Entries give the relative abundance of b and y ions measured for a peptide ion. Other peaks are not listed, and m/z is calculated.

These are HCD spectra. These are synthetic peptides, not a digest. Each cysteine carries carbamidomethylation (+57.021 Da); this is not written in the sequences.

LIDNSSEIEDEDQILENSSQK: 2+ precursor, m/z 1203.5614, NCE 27
147.113 84 y1+
227.175 155 b2+
275.171 93 y2+
342.202 102 b3+
362.203 138 y3+
449.235 305 y4+
456.245 71 b4+
543.277 214 b5+
563.278 663 y5+
692.321 736 y6+
759.352 280 b7+
805.405 999 y7+
872.436 189 b8+
918.489 316 y8+
1001.479 121 b9+
1032.964 66 y18++
1046.548 279 y9+
1090.477 69 y19++
1116.505 72 b10+
1161.575 227 y10+
1245.548 52 b11+
1290.617 220 y11+
1360.575 67 b12+
1405.644 614 y12+
1488.634 140 b13+
1534.687 849 y13+
1601.718 122 b14+
1647.771 449 y14+
1776.813 119 y15+
1863.845 176 y16+

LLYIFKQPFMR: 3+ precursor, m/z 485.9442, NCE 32
175.119 112 y1+
227.175 316 b2+
275.644 71 y4++
306.159 58 y2+
390.239 97 b3+
403.721 130 y6++
453.228 64 y3+
477.255 284 y7++
503.323 7 b4+
533.797 147 y8++
550.281 999 y4+
615.329 408 y9++
671.871 102 y10++
678.339 543 y5+
778.486 4 b6+
806.434 343 y6+
906.545 8 b7+
953.503 546 y7+
1066.587 59 y8+
1229.650 6 y9+

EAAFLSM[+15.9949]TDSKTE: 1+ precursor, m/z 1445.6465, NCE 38
148.060 14 y1+
201.087 425 b2+
249.108 61 y2+
272.124 999 b3+
377.203 201 y3+
419.193 231 b4+
464.235 166 y4+
532.277 62 b5+
579.262 99 y5+
680.310 59 y6+
914.377 23 y8+

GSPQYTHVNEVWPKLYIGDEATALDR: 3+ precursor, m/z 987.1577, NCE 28
175.119 237 y1+
370.172 75 b4+
533.235 112 b5+
557.252 25 b10++
575.315 58 y5+
606.786 50 b11++
634.283 70 b6+
646.352 107 y6+
699.826 34 b12++
732.888 60 y13++
771.342 89 b7+
775.394 211 y7+
781.415 999 y14++
868.941 301 b15++
870.410 184 b8+
874.454 248 y15++
890.421 147 y8+
923.989 97 y16++
947.443 944 y9+
950.473 147 b16++
984.453 35 b9+
988.510 154 y17++
1007.015 38 b17++
1045.531 136 y18++
1060.527 516 y10+
1093.039 58 b19++
1095.066 154 y19++
1113.496 142 b10+
1157.561 44 b20++
1163.595 257 y20++
1193.079 40 b21++
1212.564 437 b11+
1214.119 292 y21++
1223.590 577 y11+
1295.651 221 y22++
1336.674 331 y12+
1359.680 54 y23++
1398.644 542 b12+
1464.769 74 y13+
1561.822 261 y14+

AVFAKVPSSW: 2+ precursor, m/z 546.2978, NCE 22
171.113 467 b2+
205.097 179 y1+
292.129 108 y2+
318.181 120 b3+
379.161 10 y3+
389.218 56 b4+
444.253 6 b9++
461.245 738 y8++
476.214 237 y4+
510.779 40 y9++
517.313 34 b5+
575.282 62 y5+
616.382 164 b6+
703.377 167 y6+
713.434 12 b7+
774.414 274 y7+
800.466 54 b8+
887.499 135 b9+
921.483 999 y8+
1020.551 3 y9+

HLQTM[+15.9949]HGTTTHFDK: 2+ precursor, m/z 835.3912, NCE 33
147.113 82 y1+
251.150 999 b2+
262.140 178 y2+
379.209 147 b3+
409.208 369 y3+
480.257 98 b4+
546.267 160 y4+
631.291 225 b11++
647.315 98 y5+
704.825 82 b12++
710.320 95 y12++
748.362 83 y6+
762.338 323 b13++
766.862 153 y13++
906.432 250 y8+
1043.490 134 y9+
1408.643 87 b12+
1532.716 81 y13+

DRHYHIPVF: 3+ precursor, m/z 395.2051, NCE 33
166.086 770 y1+
265.155 11 y2+
272.135 23 b2+
355.162 999 b5++
362.207 7 y3+
409.194 45 b3+
411.704 298 b6++
460.230 101 b7++
509.764 13 b8++
572.258 172 b4+
709.316 331 b5+
822.401 138 b6+

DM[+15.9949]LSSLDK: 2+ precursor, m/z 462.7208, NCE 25
147.113 114 y1+
262.140 127 y2+
263.070 506 b2+
375.224 55 y3+
376.154 52 b3+
405.207 102 y7++
462.256 455 y4+
549.288 596 y5+
662.372 999 y6+
809.407 146 y7+

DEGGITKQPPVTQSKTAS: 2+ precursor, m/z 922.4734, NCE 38
177.087 11 y2+
245.077 294 b2+
278.135 13 y3+
302.098 217 b3+
359.120 999 b4+
406.230 147 y4+
463.733 31 b9++
472.204 177 b5+
493.262 147 y5+
508.275 21 y10++
512.259 24 b10++
573.251 191 b6+
621.320 29 y6+
701.346 77 b7+
722.368 118 y7+
821.436 95 y8+
829.405 669 b8+
834.434 13 b16++
918.489 80 y9+
926.458 80 b9+
1015.542 597 y10+
1122.579 40 b11+
1223.627 28 b12+
1372.743 19 y13+

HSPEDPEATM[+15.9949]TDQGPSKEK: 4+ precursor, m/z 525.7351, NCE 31
147.113 228 y1+
225.098 508 b2+
226.100 112 b4++
276.155 144 y2+
451.194 353 b4+
512.240 346 y14+++
566.221 999 b5+
568.766 249 y10++
619.290 338 y11++
645.357 280 y6+
654.809 574 y12++
663.273 132 b6+
719.330 166 y13++
767.856 163 y14++
773.415 144 y7+
792.316 155 b7+
989.490 200 y9+

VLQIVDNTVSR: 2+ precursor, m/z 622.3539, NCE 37
175.119 154 y1+
213.160 318 b2+
262.151 113 y2+
341.218 401 b3+
361.219 63 y3+
454.302 32 b4+
462.267 88 y4+
576.310 665 y5+
691.337 591 y6+
790.405 999 y7+
903.489 770 y8+
1031.548 331 y9+
1144.632 34 y10+

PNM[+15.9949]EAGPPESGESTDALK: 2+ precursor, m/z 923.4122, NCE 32
147.113 149 y1+
212.103 403 b2+
260.197 104 y2+
331.234 165 y3+
359.138 357 b3+
446.261 77 y4+
488.181 324 b4+
547.309 73 y5+
559.218 351 b5+
615.796 257 y12++
616.240 113 b6+
634.341 219 y6+
644.307 38 y13++
713.292 53 b7+
820.405 176 y8+
907.437 297 y9+
939.388 81 b9+
1036.479 49 y10+
1133.532 379 y11+
1230.585 999 y12+
1287.606 909 y13+
1358.643 386 y14+
1487.686 111 y15+

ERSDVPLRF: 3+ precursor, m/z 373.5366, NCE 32
166.086 98 y1+
266.666 132 y4++
286.151 40 b2+
322.187 68 y2+
373.183 29 b3+
417.229 23 y7++
435.271 288 y3+
488.210 999 b4+
532.324 570 y4+
587.278 50 b5+